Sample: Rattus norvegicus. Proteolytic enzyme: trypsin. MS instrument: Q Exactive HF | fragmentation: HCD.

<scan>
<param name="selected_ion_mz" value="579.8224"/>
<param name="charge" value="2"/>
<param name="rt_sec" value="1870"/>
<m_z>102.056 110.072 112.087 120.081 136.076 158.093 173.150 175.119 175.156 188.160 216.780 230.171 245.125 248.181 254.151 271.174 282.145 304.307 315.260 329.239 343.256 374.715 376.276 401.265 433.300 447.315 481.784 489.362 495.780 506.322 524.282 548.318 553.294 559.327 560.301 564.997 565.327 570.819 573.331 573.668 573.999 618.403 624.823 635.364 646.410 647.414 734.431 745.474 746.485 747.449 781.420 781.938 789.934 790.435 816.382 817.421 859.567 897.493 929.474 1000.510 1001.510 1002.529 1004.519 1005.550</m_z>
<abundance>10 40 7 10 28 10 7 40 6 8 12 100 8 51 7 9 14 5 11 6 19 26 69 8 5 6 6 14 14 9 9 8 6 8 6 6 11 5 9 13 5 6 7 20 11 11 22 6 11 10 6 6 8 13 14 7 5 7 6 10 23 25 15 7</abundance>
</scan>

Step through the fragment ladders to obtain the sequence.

The 2+ precursor ion, m/z 579.8224, has neutral mass 1157.630 Da.

y series | from C-terminus | start H2O + H+ (19.018):
y1 175.119: +156.101 = R
y? 524.282: +349.163 = an unresolved gap
y? 816.382: +292.100 = a gap that could be E + Y
From: last y ion; to: whole peptide (MH+); difference: 342.26 = L/I with the terminal +229.16

Series: b; read from: N-terminus; start: a proton (1.007):
b1 343.256: +342.249 = L/I with the terminal +229.16
b2 506.322: +163.066 = Y
b3 635.364: +129.042 = E
b4 734.431: +99.067 = V
b5 897.493: +163.062 = Y
MH+ - H2O - last b ion: 243.13 = a gap that could be R + S

The complement of y 175.119 lies 87.03 from b 897.493: S

The match is the peptide (+229.16)-IYEVYSR. Its calculated mass is 1157.628 Da. Caveat: nothing in these steps tells L from I.

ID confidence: secure
Peaks accounted for:
| m/z | ion |
|---|---|
| 102.06 | imm(E) |
| 112.09 | imm(R-NH3) |
| 136.08 | imm(Y) |
| 158.09 | y1-NH3 |
| 175.12 | y1 |
| 230.17 | tag ion |
| 245.13 | y2-NH3 |
| 315.26 | a1 |
| 343.26 | b1 |
| 506.32 | b2 |
| 524.28 | y4 |
| 570.82 | parent-H2O^2 |
| 635.36 | b3 |
| 734.43 | b4 |
| 816.38 | y6 |
| 897.49 | b5 |